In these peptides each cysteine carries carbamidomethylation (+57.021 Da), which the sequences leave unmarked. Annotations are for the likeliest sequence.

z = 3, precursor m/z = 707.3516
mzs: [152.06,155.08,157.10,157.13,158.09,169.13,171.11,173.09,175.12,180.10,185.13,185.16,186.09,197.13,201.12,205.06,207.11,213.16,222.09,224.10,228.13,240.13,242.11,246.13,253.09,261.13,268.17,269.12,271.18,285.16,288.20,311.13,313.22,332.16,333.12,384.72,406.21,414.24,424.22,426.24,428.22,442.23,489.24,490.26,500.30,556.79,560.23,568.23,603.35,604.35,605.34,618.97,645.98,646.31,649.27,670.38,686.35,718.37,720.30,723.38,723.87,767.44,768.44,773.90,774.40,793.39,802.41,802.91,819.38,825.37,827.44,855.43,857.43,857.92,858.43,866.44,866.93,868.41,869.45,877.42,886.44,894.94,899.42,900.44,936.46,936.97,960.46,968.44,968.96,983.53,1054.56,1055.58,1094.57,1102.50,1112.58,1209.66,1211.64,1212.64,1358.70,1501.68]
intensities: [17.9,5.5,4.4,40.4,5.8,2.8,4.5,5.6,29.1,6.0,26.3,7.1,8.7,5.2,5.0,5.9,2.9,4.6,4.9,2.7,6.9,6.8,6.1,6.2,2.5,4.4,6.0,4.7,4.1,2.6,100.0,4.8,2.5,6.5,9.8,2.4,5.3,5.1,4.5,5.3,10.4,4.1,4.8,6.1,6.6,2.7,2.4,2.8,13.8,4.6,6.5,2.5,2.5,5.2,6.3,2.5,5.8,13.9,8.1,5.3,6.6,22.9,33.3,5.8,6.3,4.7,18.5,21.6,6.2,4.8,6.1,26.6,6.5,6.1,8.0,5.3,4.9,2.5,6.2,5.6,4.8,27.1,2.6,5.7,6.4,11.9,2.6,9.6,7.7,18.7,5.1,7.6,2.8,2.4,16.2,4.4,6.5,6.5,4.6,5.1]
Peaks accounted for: 175.12 is y1 +R, 288.20 is y2 +L, 490.26 is y4 +SD, 603.35 is y5 +L, 718.37 is y6 +D, 855.43 is y7 +H, 428.22 is y7++, 983.53 is y8 +K, 1112.58 is y9 +E, 556.79 is y9++, 1211.64 is y10 +V, 1358.70 is y11 +F, 723.38 is y12++ +S, 773.90 is y13++ +T, 802.41 is y14++ +G, 866.44 is y15++ +Q, 894.94 is y16++ +G, 645.98 is y17+++ +M[Oxidation], 185.13 is b2 +AL, 332.16 is b3 +M[Oxidation], 158.09 is y1-NH3, 271.18 is y2-NH3, 1094.57 is y9-H2O, 793.39 is y14-H2O++, 857.43 is y15-H2O++, 857.92 is y15-NH3++, 886.44 is y16-NH3++, 268.17 is b3-CH4SO, 157.13 is a2, 186.09 is internal-GQ, 201.12 is internal-LS, 205.06 is internal-M[Oxidation]G, 253.09 is internal-HD, 261.13 is internal-LM[Oxidation], 333.12 is internal-M[Oxidation]GQ, 646.31 is y17+++ 13C, 723.87 is y12++ 13C, 774.40 is y13++ 13C, 802.91 is y14++ 13C, 1212.64 is y10 13C
Ranking:
- ALM[Oxidation]GQGTSFVEKHDLSDLR	0.99
Monoisotopic mass: 2119.0368 Da
Order not fixed by the main ion series: A1-L2, S16-D17

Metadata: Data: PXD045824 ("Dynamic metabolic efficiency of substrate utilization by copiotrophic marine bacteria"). Species listed for the study: Alteromonas macleodii and Ruegeria pomeroyi DSS-3. Sample details: strain: DSS-3; material: cells; medium: glucose + acetate. The peptides result from digestion with trypsin. The mass spectrometer was Orbitrap Fusion.